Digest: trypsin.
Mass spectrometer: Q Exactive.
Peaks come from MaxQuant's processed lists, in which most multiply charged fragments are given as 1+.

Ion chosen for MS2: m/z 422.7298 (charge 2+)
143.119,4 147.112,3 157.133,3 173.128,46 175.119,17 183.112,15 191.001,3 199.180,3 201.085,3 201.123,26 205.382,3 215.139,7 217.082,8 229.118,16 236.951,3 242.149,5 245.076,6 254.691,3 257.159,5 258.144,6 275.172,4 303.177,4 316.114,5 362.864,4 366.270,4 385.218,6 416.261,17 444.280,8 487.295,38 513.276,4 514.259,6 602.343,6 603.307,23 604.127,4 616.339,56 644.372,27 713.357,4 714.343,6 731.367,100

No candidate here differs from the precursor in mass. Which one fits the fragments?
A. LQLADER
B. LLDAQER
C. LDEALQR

C, LDEALQR.

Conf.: very strong, 99%
Interpreted peaks:
y1 175.12
internal-EA 201.09
a2 201.12
internal-DE-28 217.08
b2 229.12
internal-LQ 242.15
internal-DE 245.08
y2 303.18
internal-DEA 316.11
y3 416.26
y4 487.30
y5 616.34
y6-18 713.36
y6-17 714.34
y6 731.37